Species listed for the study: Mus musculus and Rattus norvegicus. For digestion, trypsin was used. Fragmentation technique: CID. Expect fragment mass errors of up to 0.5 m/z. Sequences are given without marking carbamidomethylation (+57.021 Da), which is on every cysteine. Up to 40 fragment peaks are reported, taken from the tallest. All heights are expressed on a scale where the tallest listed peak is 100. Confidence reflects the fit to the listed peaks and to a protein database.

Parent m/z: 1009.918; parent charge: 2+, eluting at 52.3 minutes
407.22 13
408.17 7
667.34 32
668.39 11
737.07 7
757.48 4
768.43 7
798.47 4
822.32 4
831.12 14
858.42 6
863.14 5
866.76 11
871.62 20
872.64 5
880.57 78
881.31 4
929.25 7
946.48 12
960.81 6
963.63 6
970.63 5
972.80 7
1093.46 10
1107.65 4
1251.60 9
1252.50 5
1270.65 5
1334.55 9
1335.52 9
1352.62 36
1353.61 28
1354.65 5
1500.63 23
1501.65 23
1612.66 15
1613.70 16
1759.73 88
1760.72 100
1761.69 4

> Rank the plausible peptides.
1) VCPDYNYHSDTPYFPSG	0.99

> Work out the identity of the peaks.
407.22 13 y4
408.17 7 ?
667.34 32 y6
668.39 11 y6 isotope
737.07 7 ?
757.48 4 ?
768.43 7 y7
798.47 4 ?
822.32 4 ?
831.12 14 ?
858.42 6 ?
863.14 5 ?
866.76 11 ?
871.62 20 y15-H2O++ or b14-H2O++
872.64 5 ?
880.57 78 y15++ or b14++
881.31 4 ?
929.25 7 ?
946.48 12 ?
960.81 6 ?
963.63 6 ?
970.63 5 y9
972.80 7 ?
1093.46 10 ?
1107.65 4 y10
1251.60 9 b10
1252.50 5 ?
1270.65 5 y11
1334.55 9 b11-H2O
1335.52 9 b11-NH3
1352.62 36 b11
1353.61 28 b11 isotope
1354.65 5 ?
1500.63 23 ?
1501.65 23 ?
1612.66 15 b13
1613.70 16 b13 isotope
1759.73 88 y15
1760.72 100 y15 isotope
1761.69 4 ?

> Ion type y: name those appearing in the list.
y4, y6, y7, y9, y10, y11 and y15.